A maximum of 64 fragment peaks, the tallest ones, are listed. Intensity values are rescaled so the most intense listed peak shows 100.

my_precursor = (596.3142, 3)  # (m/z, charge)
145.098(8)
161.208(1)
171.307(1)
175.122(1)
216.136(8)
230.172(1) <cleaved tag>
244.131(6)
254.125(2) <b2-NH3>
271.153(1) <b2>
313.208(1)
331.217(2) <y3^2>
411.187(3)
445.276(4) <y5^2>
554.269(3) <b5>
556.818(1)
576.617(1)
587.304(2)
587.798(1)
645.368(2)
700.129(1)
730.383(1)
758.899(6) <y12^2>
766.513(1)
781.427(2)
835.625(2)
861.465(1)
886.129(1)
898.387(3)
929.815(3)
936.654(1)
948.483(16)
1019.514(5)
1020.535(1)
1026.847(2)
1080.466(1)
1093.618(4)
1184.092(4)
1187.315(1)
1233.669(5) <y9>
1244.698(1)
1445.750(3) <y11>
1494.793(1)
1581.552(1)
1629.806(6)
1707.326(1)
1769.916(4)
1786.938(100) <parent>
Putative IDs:
#1 NRAPDSGAEVEREK(tmt) [0.70]
Neutral mass: 1785.921 Da

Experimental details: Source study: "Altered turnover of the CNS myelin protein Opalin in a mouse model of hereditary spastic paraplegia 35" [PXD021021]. The sample is from Mus musculus. Sample details: material: brain myelin; mixed conditions: wild type and FA2H knockout at 6, 13 and 17 months. For digestion, trypsin was used. MS instrument: LTQ Orbitrap Velos. Charge deconvolution was applied to those fragments whose charge was readable.